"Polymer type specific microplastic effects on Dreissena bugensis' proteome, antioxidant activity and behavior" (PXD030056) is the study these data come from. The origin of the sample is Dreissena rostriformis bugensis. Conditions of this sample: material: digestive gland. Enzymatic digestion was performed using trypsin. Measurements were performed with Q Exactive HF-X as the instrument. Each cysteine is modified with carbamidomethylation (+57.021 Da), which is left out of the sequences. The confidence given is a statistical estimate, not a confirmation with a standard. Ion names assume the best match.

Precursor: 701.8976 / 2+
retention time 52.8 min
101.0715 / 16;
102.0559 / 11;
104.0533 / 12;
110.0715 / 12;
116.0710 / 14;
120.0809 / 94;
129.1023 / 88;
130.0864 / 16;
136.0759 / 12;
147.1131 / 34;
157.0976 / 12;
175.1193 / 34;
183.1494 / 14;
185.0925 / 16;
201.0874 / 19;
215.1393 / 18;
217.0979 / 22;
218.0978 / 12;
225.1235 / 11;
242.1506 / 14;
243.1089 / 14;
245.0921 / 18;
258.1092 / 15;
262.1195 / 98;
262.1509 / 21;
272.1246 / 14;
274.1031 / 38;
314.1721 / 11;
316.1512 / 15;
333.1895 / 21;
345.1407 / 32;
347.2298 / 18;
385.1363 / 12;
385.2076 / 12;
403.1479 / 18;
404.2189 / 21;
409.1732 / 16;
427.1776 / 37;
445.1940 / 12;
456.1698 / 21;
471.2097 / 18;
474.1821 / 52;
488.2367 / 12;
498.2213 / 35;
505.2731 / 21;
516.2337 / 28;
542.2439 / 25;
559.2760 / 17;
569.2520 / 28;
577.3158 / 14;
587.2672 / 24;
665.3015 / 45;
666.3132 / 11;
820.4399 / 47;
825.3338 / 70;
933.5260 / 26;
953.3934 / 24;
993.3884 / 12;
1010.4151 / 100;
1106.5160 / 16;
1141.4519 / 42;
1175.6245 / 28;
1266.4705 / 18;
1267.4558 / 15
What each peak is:
101.0715 imm(Q)
102.0559 imm(E)
129.1023 y1-H2O
130.0864 y1-NH3
147.1131 y1
347.2298 y3
577.3158 y5
820.4399 y8
933.5260 y9
1175.6245 y11
Ranking:
#1 KVNQIGSVTESIK, probability 90%
Molecular formula: C60H107N17O21; Calculated mass: 1401.7827 Da; Cleavages seen: 6 of 12; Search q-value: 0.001; Source protein: Enolase (DPMN_159151, A0A9D4IQG2); Location: 344-356; Observed mass: 1401.781 Da; Peptide ends: one end was not made by the enzyme